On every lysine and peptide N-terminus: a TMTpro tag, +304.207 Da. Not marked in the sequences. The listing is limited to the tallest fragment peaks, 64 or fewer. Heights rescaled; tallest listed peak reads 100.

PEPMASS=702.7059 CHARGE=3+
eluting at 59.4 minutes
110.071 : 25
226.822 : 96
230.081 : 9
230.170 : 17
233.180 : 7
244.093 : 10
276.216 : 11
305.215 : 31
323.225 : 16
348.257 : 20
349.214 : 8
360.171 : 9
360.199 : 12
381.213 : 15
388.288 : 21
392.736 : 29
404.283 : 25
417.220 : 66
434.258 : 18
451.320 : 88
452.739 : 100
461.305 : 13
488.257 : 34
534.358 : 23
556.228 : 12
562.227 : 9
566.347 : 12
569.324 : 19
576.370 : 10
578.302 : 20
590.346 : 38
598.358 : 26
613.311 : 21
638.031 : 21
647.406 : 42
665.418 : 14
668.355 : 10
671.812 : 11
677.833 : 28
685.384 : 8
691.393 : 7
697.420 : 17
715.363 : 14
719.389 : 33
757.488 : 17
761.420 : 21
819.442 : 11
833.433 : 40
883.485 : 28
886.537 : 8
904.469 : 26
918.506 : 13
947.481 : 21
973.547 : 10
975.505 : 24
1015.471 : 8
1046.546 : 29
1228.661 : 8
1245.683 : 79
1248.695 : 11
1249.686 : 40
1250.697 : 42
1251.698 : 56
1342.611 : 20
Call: VGEENAAALGEYM[Oxidation]K
Match probability: 99%
Mods: oxidation on M13
Mass error: -0.1 ppm
Explained intensity: 32%
Bonds covered: 12 of 13
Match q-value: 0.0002
Fragment assignments:
305.215 cleaved tag
349.214 y(3)-CH4SO++
381.213 y(3)++
404.283 b(1)
451.320 y(1)
461.305 b(2)
534.358 y(2)-CH4SO
590.346 b(3)
598.358 y(2)
691.393 a(4)
697.420 y(3)-CH4SO
719.389 b(4)
761.420 y(3)
833.433 b(5)
883.485 y(5)-CH4SO
904.469 b(6)
947.481 y(5)
975.505 b(7)
1046.546 b(8)

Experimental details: The digest was prepared with trypsin. The measurements were made on Orbitrap Fusion Lumos.